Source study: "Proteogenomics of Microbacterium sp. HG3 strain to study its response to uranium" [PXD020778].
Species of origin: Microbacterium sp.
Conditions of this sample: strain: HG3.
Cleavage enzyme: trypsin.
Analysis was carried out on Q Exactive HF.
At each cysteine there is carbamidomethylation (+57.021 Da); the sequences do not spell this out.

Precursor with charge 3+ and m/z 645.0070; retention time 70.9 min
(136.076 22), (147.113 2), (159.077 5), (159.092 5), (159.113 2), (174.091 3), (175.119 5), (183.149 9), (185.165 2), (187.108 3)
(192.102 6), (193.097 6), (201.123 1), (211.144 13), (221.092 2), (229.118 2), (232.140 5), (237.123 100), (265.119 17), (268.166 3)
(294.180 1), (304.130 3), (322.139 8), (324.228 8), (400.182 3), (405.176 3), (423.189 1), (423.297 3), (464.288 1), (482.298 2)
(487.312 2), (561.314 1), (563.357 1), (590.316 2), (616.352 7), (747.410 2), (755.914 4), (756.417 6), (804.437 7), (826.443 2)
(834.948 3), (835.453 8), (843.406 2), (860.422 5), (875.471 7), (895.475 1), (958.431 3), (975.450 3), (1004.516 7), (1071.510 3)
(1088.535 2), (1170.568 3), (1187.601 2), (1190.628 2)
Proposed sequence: TYGTPLLVLDEDEVRGR
Probability correct: 99%
Next best: none close
Modified residues: none; Formula: C84H137N23O29; Matched intensity: 78%; Bond coverage: 11 of 16; From protein: Diaminopimelate decarboxylase (lysA, A0ACD4B2F0); Position in protein: 52-68; Precursor neutral mass: 1931.999 Da
Interpreted peaks: a2 = 237.123 | Y immonium = 136.076 | b2 = 265.119 | internal PL = 211.144 | internal PL-CO = 183.149 | internal PLL = 324.228 | b3 = 322.139 | y5 = 616.352 | y13 2+ isotope = 756.417 | internal YG-CO = 193.097 | internal GT = 159.077 | y7 = 860.422 | y2 = 232.140 | y1 = 175.119 | y13 2+ = 755.914 | internal PLLV = 423.297 | y10-NH3 = 1170.568 | y15 2+ = 834.948 | y9-NH3 = 1071.510 | b3-H2O = 304.130 | b4-H2O = 405.176 | y8-NH3 = 958.431 | y8 = 975.450 | y4 = 487.312 | y15-NH3 2+ = 826.443 | internal LD = 229.118 | y9 = 1088.535 | internal YG = 221.092 | y10 = 1187.601 | b4 = 423.189 | internal LD-CO = 201.123